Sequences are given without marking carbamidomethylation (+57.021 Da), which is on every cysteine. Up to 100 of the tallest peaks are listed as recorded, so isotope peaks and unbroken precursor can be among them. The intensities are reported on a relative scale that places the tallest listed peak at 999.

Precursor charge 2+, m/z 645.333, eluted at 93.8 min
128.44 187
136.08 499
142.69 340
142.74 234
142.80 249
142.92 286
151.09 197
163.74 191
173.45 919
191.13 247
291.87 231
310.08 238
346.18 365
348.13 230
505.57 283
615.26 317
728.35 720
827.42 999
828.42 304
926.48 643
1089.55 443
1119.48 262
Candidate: VTYVVLDEADR(+10.01) 0.99
Modified residues: a heavy SILAC label on R11
Elemental formula: C50[13C]6H90N10[15N]4O20
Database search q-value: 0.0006
From protein: Probable ATP-dependent RNA helicase DDX46 (DDX46, Q7L014)
Position in protein: 523-533
Neutral mass: 1288.651 Da
Stretches of unproven order: V1-T2, D7-R11
Fragment ions:
136.08  Y immonium
346.18  b3-H2O
615.26  y5
728.35  y6
827.42  y7
828.42  y7 13C
926.48  y8
1089.55  y9

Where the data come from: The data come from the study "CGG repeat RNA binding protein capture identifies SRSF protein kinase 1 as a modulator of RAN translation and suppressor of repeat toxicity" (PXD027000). The sample analysed here came from Homo sapiens. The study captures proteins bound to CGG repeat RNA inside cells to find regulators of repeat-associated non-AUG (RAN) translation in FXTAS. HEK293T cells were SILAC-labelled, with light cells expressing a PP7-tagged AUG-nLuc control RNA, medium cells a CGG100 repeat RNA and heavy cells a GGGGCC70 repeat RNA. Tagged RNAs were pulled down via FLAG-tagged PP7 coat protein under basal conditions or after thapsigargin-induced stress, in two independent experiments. Conditions of this sample: strain: HEK293T; material: cells; extract: FLAG pull-down of PP7-tagged RNA. Cleaved with trypsin. Which instrument and fragmentation? Orbitrap Fusion and HCD.